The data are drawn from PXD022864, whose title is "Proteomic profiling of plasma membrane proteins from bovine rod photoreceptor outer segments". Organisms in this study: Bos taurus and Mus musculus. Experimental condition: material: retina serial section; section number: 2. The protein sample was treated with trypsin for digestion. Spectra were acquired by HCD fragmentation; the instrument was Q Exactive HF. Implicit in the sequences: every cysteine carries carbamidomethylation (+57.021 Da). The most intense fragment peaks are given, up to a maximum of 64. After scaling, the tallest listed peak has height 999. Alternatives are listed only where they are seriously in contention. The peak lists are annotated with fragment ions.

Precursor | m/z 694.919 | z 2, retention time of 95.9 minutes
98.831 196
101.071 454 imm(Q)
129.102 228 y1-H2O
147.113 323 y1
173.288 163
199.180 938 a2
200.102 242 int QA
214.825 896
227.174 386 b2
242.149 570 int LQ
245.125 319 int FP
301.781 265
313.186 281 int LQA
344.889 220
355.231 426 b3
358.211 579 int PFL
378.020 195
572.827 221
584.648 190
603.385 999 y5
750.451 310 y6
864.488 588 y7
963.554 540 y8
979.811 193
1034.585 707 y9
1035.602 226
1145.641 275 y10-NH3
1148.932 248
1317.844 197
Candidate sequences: {"ILQAVNFPFLVK": "99%"}
Share of listed intensity explained: 72%
Order not shown by the fragments: P8-V11